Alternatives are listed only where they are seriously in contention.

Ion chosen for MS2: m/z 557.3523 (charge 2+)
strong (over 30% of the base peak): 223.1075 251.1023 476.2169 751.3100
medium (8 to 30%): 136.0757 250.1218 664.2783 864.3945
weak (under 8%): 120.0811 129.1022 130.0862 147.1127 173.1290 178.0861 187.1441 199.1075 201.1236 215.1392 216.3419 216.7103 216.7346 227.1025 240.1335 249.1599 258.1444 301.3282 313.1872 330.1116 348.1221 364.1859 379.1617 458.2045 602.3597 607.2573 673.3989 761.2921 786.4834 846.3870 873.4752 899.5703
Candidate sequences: {"TIILEQLRK": "90%"}
Calculated monoisotopic mass: 1112.6917 Da; Precursor mass error: -1.5 ppm; Intensity explained: 7%; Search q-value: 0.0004; Source protein: Gamma-aminobutyric acid type B receptor subunit 2 (Gabbr2, Q80T41); Taxon: Mus musculus; Observed mass: 1112.690 Da
Interpreted peaks:
y1-H2O	129.1022
y1-NH3	130.0862
y1	147.1127
a2	187.1441
b2	215.1392
y5	673.3989
y6	786.4834
y7	899.5703

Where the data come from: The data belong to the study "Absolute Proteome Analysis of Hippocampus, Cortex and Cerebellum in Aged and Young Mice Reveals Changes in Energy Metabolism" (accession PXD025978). Origin (species): Mus musculus. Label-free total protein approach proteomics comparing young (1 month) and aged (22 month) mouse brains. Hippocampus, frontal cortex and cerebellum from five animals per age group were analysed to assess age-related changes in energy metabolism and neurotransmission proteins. Sample conditions: strain: C57BL/10J; extract: SDS lysate, MED FASP LysC and trypsin digest. The peptides come from proteins digested with trypsin. Data were collected with HCD fragmentation on Q Exactive HF.